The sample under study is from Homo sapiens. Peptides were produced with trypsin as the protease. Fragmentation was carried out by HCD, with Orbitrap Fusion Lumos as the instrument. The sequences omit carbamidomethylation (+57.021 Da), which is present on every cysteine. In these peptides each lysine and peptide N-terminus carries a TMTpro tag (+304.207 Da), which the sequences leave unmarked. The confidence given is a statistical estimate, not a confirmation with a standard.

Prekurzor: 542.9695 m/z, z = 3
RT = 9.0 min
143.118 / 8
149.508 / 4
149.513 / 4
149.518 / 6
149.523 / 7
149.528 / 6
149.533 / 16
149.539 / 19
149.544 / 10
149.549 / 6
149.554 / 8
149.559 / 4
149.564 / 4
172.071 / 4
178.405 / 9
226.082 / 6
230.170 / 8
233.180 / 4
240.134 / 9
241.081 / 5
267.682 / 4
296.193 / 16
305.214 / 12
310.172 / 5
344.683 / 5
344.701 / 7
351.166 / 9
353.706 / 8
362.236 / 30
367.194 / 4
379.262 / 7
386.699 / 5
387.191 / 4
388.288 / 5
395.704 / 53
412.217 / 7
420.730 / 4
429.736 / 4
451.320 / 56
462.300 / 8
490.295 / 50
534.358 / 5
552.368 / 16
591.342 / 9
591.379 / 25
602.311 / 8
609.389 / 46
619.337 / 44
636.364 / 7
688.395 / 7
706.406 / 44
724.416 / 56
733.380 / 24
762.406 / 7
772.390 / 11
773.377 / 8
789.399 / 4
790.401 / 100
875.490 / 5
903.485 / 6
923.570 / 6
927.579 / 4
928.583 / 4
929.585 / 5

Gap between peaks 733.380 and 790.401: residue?
Difference 57.021, in line with glycine (G) (residue mass 57.021).

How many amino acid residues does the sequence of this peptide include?
It has 10 residues.

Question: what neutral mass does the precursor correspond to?
Subtract 1.00728 from the m/z and multiply the result by 3: 1625.887 Da.

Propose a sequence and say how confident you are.
#1 GQENGLDGTK (firm)

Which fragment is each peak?
451.32 = y1 | 552.37 = y2 | 609.39 = y3 | 724.42 = y4 | 362.24 = b1 | 490.30 = b2 | 619.34 = b3 | 733.38 = b4 | 790.40 = b5 | 903.49 = b6 | 534.36 = y2-H2O | 267.68 = y2-H2O++ | 591.38 = y3-H2O | 296.19 = y3-H2O++ | 706.41 = y4-H2O | 353.71 = y4-H2O++ | 602.31 = b3-NH3 | 772.39 = b5-H2O | 773.38 = b5-NH3 | 462.30 = a2 | 591.34 = a3 | 762.41 = a5 | 875.49 = a6 | 172.07 = int(NG) | 305.21 = whole tag